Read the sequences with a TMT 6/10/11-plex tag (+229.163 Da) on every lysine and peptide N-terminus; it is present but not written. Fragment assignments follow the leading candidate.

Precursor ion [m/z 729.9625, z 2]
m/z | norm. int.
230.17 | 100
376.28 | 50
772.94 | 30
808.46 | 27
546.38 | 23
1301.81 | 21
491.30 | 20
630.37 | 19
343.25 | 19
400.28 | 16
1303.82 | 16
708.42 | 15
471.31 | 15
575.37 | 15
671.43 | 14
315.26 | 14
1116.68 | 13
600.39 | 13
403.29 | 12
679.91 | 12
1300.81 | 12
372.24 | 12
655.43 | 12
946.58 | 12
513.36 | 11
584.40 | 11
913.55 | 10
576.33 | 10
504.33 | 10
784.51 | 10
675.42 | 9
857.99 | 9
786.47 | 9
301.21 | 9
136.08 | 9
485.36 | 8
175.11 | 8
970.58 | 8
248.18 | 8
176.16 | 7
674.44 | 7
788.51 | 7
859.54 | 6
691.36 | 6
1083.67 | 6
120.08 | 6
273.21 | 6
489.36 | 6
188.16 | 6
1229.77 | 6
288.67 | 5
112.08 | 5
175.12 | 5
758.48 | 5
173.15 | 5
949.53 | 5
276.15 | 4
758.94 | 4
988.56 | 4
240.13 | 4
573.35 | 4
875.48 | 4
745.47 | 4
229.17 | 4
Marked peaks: 230.17 tag ion | 315.26 a1 | 343.25 b1 | 376.28 y1 | 400.28 b2 | 485.36 a3 | 489.36 y2 | 513.36 b3 | 546.38 y3 | 600.39 b4 | 671.43 b5 | 675.42 y4 | 784.51 b6 | 788.51 y5 | 859.54 y6 | 913.55 b7 | 946.58 y7 | 970.58 b8 | 1083.67 b9 | 1116.68 y9
Proposed sequence: LGLSALEGLK - very strong
PTMs: only the fixed ones
Chemical formula: C61[13C]8H121N13[15N]2O18
Calculated monoisotopic mass: 1457.9223 Da
Precursor error: -8.1 ppm
Explained intensity: 45%
Cleavages seen: 9 of 9
Measured neutral mass: 1457.910 Da
Order not shown by the fragments: none

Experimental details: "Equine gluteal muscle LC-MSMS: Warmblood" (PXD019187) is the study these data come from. The sample analysed here came from Equus caballus. Sample details: strain: Warmblood; material: gluteus medius muscle; mixed groups: myofibrillar myopathy and control horses in one TMT10 set; extract: RIPA buffer protein extract, tryptic peptides. Digested with trypsin. Instrument: Q Exactive HF.